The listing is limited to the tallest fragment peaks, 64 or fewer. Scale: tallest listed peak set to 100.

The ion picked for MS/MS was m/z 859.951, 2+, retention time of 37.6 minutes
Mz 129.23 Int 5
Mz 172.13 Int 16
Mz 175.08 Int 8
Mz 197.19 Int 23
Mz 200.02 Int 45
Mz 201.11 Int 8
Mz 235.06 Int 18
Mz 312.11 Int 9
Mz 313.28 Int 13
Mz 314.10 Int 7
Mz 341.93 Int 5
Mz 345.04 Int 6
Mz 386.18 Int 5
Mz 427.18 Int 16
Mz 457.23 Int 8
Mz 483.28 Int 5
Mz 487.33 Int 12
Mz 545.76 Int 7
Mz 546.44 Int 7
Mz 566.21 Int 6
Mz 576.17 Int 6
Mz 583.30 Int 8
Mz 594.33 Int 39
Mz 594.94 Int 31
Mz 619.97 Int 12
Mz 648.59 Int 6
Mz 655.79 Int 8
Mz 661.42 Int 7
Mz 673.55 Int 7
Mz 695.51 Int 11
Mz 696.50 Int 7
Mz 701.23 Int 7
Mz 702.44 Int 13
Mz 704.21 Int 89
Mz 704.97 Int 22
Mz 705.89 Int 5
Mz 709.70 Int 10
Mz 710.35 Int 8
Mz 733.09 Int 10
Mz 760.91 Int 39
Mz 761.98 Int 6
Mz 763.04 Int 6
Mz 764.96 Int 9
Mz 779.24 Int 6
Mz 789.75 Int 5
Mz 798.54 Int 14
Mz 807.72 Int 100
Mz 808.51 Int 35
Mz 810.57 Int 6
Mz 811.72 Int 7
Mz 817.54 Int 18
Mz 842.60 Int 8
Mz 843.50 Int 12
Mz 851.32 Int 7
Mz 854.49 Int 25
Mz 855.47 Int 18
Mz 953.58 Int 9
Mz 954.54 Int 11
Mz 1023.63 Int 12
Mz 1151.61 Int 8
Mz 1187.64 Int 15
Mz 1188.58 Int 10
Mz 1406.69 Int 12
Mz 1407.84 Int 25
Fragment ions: 175.08 (y1 +R), 487.33 (y4 +QLA), 673.55 (y6 +AD), 810.57 (y7 +H), 1023.63 (y9 +VN), 1151.61 (y11 +GA), 576.17 (y11^2+), 619.97 (y12^2+ +S), 1406.69 (y14 +PA), 704.21 (y14^2+), 129.23 (b1 +(+57.02)-A), 200.02 (b2 +A), 313.28 (b3 +L), 172.13 (a2)
Candidate: (+57.02)-AALPASGAVNHADQLAR, probability 0.85; alternatively another sequence or form, probability 0.15
PTMs: carbamidomethylation on the N-terminus
Molecular formula: C72H119N25O24
Backbone bonds with an ion: 10 of 16
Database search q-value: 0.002
Precursor neutral mass: 1717.887 Da
Residues whose order the peaks leave open: P4-A5, G7-A8, V9-N10, A12-D13, Q14-A16

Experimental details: Biological source: Methylorubrum extorquens PA1. Sample conditions: strain: PA1; material: bacterial cells. The sample was digested using trypsin. Acquisition details: instrument Orbitrap Fusion, fragmentation HCD. Fragment m/z values are accurate only to about 0.5.